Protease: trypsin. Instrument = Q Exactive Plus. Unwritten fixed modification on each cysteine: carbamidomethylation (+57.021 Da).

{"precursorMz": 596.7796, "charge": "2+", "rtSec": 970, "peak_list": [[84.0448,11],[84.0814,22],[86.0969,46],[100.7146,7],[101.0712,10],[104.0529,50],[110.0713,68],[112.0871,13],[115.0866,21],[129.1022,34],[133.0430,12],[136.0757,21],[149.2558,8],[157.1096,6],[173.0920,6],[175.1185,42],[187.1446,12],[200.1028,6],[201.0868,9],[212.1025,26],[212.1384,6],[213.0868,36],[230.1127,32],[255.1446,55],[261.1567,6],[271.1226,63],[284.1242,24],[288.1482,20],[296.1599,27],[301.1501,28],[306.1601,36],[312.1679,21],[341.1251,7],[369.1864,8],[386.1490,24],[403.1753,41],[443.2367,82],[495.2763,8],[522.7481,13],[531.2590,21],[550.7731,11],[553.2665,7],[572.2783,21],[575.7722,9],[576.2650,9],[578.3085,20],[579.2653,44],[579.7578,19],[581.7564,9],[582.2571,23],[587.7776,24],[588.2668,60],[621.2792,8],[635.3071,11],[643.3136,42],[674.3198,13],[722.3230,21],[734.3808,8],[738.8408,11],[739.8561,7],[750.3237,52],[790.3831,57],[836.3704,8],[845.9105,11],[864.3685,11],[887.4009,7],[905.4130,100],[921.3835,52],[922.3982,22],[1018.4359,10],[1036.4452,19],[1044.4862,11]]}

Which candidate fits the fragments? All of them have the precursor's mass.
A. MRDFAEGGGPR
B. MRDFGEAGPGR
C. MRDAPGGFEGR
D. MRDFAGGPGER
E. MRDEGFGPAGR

Pick A, MRDFAEGGGPR. Looking at matched b and y ions, we get 14 for A, 9 for B, 7 for C, 10 for D and 7 for E.

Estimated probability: 0.99
Matched peaks:
- immonium E-H2O, 84.04
- immonium M, 104.05
- immonium R-NH3, 112.09
- y1-H2O, 157.11
- internal AE-CO, 173.09
- y1, 175.12
- internal AE, 201.09
- internal GGP, 212.10
- y2-NH3, 255.14
- b2-NH3, 271.12
- b2, 288.15
- y3-NH3, 312.17
- y4-NH3, 369.19
- b3-NH3, 386.15
- b3, 403.18
- y5, 443.24
- y10-NH3^2, 522.75
- y10^2, 531.26
- y6, 572.28
- precursor-H2O^2, 587.78
- precursor-NH3^2, 588.27
- b5, 621.28
- y7, 643.31
- a6, 722.32
- b6, 750.32
- y8, 790.38
- a8, 836.37
- b8, 864.37
- y9-H2O, 887.40
- y9, 905.41
- b9, 921.38
- b10, 1018.44
- y10-NH3, 1044.49